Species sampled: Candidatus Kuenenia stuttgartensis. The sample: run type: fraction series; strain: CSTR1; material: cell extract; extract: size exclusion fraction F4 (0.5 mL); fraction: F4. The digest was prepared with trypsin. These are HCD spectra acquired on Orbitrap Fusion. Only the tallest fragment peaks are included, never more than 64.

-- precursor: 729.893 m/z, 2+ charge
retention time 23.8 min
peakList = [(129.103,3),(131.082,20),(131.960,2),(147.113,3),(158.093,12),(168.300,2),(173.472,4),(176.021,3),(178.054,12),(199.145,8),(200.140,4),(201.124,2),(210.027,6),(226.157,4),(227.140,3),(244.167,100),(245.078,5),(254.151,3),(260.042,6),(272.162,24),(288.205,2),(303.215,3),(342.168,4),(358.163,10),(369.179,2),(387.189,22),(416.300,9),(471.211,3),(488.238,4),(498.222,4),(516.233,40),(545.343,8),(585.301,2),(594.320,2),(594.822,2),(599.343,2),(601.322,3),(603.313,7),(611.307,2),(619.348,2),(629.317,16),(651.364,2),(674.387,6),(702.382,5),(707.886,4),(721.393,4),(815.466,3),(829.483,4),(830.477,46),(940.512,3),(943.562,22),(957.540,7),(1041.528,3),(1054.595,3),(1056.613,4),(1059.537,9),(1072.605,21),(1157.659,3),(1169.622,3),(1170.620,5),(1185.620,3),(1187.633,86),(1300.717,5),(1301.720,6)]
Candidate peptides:
#1 [+57.0215]-TIDELVGEELRK - 0.80
Observed mass: 1457.771 Da
Fragment matches: y1 +K (147.113) | y2 +R (303.215) | y3 +L (416.300) | y4 +E (545.343) | y5 +E (674.387) | y7 +VG (830.477) | y8 +L (943.562) | y9 +E (1072.605) | y10 +D (1187.633) | y10++ (594.320) | y11 +I (1300.717) | b2 +[+57.0215]-TI (272.162) | b3 +D (387.189) | b4 +E (516.233) | b5 +L (629.317) | y1-H2O (129.103) | y9-H2O (1054.595) | y10-H2O (1169.622) | b2-H2O (254.151) | b3-H2O (369.179) | b4-H2O (498.222) | b5-H2O (611.307) | a1 (131.082) | a2 (244.167) | a4 (488.238) | a5 (601.322) | int DE (245.078) | int IDE (358.163) | y10++ isotope (594.822) | y11 isotope (1301.720)